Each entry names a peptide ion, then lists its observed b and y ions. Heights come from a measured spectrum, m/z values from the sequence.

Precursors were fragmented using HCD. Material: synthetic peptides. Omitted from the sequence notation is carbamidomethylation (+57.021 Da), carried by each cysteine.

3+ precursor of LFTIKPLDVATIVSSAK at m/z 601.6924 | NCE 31
147.113 17 y1+
218.150 6 y2+
261.160 47 b2+
302.687 4 y6++
305.182 15 y3+
353.211 8 y7++
362.207 12 b3+
392.214 40 y4+
464.779 6 b8++
475.292 6 b4+
491.282 86 y5+
514.313 4 b9++
600.355 4 b11++
600.845 12 y12++
604.366 49 y6+
656.897 3 b12++
664.893 46 y13++
705.414 100 y7+
706.432 31 b13++
721.435 6 y14++
771.959 52 y15++
776.451 48 y8+
845.493 21 y16++
875.520 9 y9+
928.550 35 b8+
990.547 8 y10+
1027.619 17 b9+
1098.656 7 b10+
1199.703 5 b11+
1200.683 58 y12+

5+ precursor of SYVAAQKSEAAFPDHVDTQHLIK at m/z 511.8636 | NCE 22
147.113 8 y1+
251.103 74 b2+
350.171 16 b3+
370.227 3 y6++
421.208 2 b4+
434.898 19 y11+++
483.921 10 y12+++
531.279 4 y14+++
545.804 9 y9++
603.317 3 y10++
606.288 4 b17+++
620.304 3 b6+
646.002 7 y17+++
651.844 83 y11++
688.688 17 y18+++
712.367 100 y19+++
725.378 27 y12++
736.047 77 y20+++
760.896 18 y13++
796.415 12 y14++
854.473 7 y7+
904.452 10 y16++
968.500 3 y17++

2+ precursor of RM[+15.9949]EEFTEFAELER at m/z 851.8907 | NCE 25
175.119 100 y1+
417.246 75 y3+
433.186 32 b3+
562.229 14 b4+
764.394 50 y6+
939.388 32 b7+
1086.456 10 b8+
1141.552 34 y9+
1270.595 25 y10+
1286.536 35 b10+
1399.620 14 b11+
1399.638 14 y11+
1528.662 30 b12+
1546.673 15 y12+

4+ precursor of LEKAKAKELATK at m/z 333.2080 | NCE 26
147.113 52 y1+
243.134 15 b2+
248.160 41 y2+
300.183 8 b8+++
319.198 62 y3+
345.213 6 y6++
363.233 45 y10+++
380.732 28 y7++
385.250 18 b7++
395.240 18 b11+++
406.247 100 y11+++
432.282 30 y4+
444.779 11 y8++
449.771 11 b8++
480.298 72 y9++
541.832 8 b10++
544.345 8 y10++
561.324 25 y5+
689.419 6 y6+
760.456 12 y7+

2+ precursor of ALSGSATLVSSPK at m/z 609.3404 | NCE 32
147.113 2 y1+
185.128 52 b2+
244.166 16 y2+
272.160 9 b3+
329.182 1 b4+
331.198 13 y3+
366.219 1 y7++
401.737 1 y8++
416.214 2 b5+
418.230 20 y4+
445.253 1 y9++
487.251 1 b6+
517.298 18 y5+
573.822 1 y12++
630.382 14 y6+
701.383 1 b8+
731.430 27 y7+
802.467 21 y8+
889.499 16 y9+
946.520 30 y10+
1033.552 100 y11+
1146.636 1 y12+

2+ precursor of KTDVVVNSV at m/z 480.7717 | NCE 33
118.086 45 y1+
205.118 90 y2+
230.150 10 b2+
272.160 5 b5++
319.161 15 y3+
345.177 17 b3+
422.232 10 b8++
444.245 37 b4+
543.314 100 b5+
642.382 73 b6+
756.425 29 b7+
832.441 5 y8+
843.457 11 b8+

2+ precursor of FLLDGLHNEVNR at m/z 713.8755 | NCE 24
175.119 8 y1+
261.160 46 b2+
289.162 9 y2+
374.244 7 b3+
384.691 7 y6++
388.230 9 y3+
441.233 1 y7++
469.744 33 y8++
489.271 18 b4+
517.273 7 y4+
527.257 28 y9++
546.292 12 b5+
583.799 100 y10++
631.316 29 y5+
640.341 25 y11++
659.376 9 b6+
768.375 62 y6+
796.435 17 b7+
881.459 9 y7+
910.478 4 b8+
938.480 40 y8+
1039.521 6 b9+
1053.507 35 y9+
1138.589 6 b10+
1166.591 30 y10+
1252.632 4 b11+

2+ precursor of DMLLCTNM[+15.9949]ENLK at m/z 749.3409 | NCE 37
147.113 20 y1+
247.075 100 b2+
260.197 6 y2+
360.159 25 b3+
374.240 9 y3+
503.282 7 y4+
650.318 6 y5+
764.361 6 y6+
865.408 12 y7+
1025.439 15 y8+
1138.523 5 y9+

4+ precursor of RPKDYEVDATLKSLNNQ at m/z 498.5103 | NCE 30
147.076 63 y1+
249.145 4 b4++
254.161 15 b2+
261.119 10 y2+
330.677 6 b5++
375.162 3 y3+
382.256 6 b3+
392.528 3 b10+++
395.198 26 b6++
444.732 46 b7++
472.921 3 b12+++
497.283 13 b4+
501.932 14 b13+++
502.246 100 b8++
537.764 49 b9++
539.626 8 b14+++
577.641 14 b15+++
588.288 37 b10++
615.655 10 b16+++
644.830 17 b11++
660.346 4 b5+
703.373 5 y6+
708.878 6 b12++
752.394 10 b13++
789.389 23 b6+
808.936 5 b14++
865.957 12 b15++
888.457 9 b7+
1003.484 7 b8+
1074.521 4 b9+
1175.569 3 b10+
1288.653 5 b11+

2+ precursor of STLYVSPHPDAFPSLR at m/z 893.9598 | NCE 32
175.119 19 y1+
189.087 7 b2+
302.171 33 b3+
451.740 5 y8++
465.234 30 b4+
472.288 21 y4+
520.270 32 y9++
564.303 4 b5+
568.796 12 y10++
612.312 14 y11++
619.356 7 y5+
651.335 5 b6+
661.846 5 y12++
690.393 44 y6+
743.378 15 y13++
799.920 9 y14++
805.420 7 y7+
885.446 25 b8+
902.473 100 y8+
1039.532 15 y9+
1136.585 76 y10+
1223.617 64 y11+
1322.685 22 y12+
1485.749 5 y13+